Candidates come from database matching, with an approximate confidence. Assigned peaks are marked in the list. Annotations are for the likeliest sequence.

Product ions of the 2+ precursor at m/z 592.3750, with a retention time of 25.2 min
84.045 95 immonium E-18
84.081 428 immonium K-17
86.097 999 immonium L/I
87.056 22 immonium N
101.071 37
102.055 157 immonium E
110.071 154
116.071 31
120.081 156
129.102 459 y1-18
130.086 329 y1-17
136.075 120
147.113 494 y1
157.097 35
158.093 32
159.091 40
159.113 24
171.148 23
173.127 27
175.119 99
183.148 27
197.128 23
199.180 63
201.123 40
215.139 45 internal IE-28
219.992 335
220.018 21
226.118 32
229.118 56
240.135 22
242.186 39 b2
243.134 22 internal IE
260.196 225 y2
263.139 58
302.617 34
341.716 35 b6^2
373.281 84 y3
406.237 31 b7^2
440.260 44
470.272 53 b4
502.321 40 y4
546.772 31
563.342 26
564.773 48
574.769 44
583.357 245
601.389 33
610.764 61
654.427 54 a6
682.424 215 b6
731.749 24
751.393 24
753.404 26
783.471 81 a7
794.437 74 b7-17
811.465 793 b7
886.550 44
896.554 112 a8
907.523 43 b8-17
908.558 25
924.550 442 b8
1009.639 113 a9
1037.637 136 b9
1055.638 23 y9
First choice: KLNNVIELLK, 90% / KLNNIVELLK, 10%
PTMs: none; Theoretical neutral mass: 1182.7336 Da; Precursor mass error: +1.6 ppm; Intensity explained: 72%; Species: Plasmodium falciparum; Precursor neutral mass: 1182.735 Da

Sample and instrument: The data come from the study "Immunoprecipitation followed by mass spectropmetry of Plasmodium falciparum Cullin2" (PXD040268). Species: Plasmodium falciparum 3D7. Experimental condition: material: asexual blood-stage parasites (saponin-isolated); extract: anti-HA immunoprecipitate. Digestion enzyme: trypsin. Precursors were fragmented using HCD; instrument: Q Exactive HF.